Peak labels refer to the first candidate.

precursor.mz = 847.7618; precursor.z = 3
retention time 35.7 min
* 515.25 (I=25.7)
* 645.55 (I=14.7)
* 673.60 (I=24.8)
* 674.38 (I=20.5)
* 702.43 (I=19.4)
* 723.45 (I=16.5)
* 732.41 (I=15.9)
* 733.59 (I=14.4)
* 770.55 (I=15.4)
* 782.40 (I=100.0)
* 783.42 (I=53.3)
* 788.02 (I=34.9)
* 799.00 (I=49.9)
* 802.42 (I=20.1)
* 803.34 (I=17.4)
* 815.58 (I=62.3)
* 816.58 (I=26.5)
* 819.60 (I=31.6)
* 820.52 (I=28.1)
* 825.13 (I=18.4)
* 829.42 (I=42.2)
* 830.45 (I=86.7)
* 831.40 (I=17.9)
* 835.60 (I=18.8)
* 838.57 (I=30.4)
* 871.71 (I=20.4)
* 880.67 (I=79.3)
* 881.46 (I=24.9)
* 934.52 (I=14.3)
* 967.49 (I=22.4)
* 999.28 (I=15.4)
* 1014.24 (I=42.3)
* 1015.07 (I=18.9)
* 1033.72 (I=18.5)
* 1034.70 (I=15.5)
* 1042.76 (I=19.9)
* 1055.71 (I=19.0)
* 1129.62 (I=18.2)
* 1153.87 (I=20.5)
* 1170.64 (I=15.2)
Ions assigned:
515.25: y5
782.40: y8 +PGL
967.49: y10 +GQ
723.45: b16²⁺
788.02: b17²⁺ +E
880.67: b19²⁺ +GQ
1014.24: b22²⁺ +PGL
1042.76: b23²⁺ +G
1033.72: b23-H2O²⁺
783.42: y8 iso1
Ranked matches:
1. VVLHPAAADGTGGEVAEGQPGLGPADR - 60%

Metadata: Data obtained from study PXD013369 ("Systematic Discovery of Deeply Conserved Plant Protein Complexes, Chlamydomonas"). Sample origin: Chlamydomonas reinhardtii. Sample details: run type: fraction series; material: whole cells; fraction: 50. The digestion used trypsin. Fragmentation used: CID. Low-resolution MS/MS; allow 0.5 m/z on fragment masses.